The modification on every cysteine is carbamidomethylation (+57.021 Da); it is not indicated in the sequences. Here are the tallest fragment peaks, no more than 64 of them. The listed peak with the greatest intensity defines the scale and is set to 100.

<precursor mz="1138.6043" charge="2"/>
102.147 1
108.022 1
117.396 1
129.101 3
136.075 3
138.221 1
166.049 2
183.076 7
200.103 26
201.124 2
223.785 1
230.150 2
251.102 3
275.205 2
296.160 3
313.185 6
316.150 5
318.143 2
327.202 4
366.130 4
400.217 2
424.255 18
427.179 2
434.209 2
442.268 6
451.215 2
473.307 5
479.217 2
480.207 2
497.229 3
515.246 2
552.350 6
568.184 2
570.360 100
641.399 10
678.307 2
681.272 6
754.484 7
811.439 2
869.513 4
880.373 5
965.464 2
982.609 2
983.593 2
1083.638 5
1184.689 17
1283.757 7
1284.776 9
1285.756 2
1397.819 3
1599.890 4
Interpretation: AQLSDYSDIVTTLDLAPPTKK
Assignment confidence: 99%
Molecular formula: C101H166N24O35
Bond coverage: 16 of 20
Order not fixed by the main ion series: A1-Q2, S7-D8, P18-T19
Explained peaks: 129.10: y1-H2O | 136.08: Imm-Y | 183.08: b2-NH3 | 200.10: b2 | 201.12: int(LS) | 230.15: int(TK) | 251.10: int(YS) | 275.21: y2 | 296.16: b3-NH3 | 313.19: b3 | 316.15: int(LSD) | 327.20: int(PTK) | 366.13: int(SDY) | 400.22: b4 | 424.26: int(PPTK) | 473.31: y4 | 497.23: b5-H2O | 515.25: b5 | 552.35: y5-H2O | 570.36: y5 | 641.40: y6 | 678.31: b6 | 754.48: y7 | 869.51: y8 | 880.37: b8 | 982.61: y9 | 1083.64: y10 | 1184.69: y11 | 1283.76: y12

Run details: Proteolysis: trypsin. Data acquired on Orbitrap Fusion Lumos.